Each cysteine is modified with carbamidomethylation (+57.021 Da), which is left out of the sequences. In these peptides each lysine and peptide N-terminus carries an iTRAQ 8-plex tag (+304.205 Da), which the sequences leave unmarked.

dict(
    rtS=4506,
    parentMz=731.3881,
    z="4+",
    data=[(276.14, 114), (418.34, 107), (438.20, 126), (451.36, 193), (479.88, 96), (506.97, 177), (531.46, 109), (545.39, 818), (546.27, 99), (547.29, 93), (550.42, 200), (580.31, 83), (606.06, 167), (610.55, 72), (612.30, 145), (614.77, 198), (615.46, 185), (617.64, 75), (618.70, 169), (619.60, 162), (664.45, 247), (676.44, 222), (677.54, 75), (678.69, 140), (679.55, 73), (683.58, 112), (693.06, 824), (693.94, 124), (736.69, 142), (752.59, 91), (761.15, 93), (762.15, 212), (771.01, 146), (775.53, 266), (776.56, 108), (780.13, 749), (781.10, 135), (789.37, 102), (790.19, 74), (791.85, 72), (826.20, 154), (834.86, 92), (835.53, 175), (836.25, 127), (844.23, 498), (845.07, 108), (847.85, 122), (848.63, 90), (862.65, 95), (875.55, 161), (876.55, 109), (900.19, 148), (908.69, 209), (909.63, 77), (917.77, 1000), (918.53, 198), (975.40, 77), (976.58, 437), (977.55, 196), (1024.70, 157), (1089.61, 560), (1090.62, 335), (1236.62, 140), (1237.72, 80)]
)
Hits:
* LEEVSNIFQSSGVESHPPETK [0.99]
Chemical formula: C114[13C]14H204N32[15N]2O43
Explained intensity: 65%
Bonds covered: 14 of 20
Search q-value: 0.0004
Measured neutral mass: 2921.523 Da
Order not fixed by the main ion series: G12-E14, P17-T20
Matched peaks:
917.77,y14^2
693.06,y10^2
545.39,b7^2
780.13,y12^2
1089.61,b7
844.23,y13^2
976.58,b6
1090.62,b7 M+1
775.53,b4
664.45,y3-NH3 or y9^2
676.44,b3
908.69,y14-H2O^2
550.42,y7^2
977.55,b6 M+1
451.36,y1
506.97,y6^2
875.55,y5
1024.70,b16^2
612.30,y14^3
736.69,y11^2
1236.62,b8 or b20^2
876.55,y5 M+1
776.56,b4 M+1
418.34,b1
862.65,b5
761.15,b11-H2O^2
677.54,b3 M+1

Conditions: The biological material was derived from Rattus rattus. Recorded for this sample: material: INS-1E insulinoma cells; strain: INS-1E. Cleavage enzyme: trypsin. The mass spectrometer used was LTQ Orbitrap Velos, with CID as the fragmentation method. MS2 resolution: low (0.5 m/z tolerance).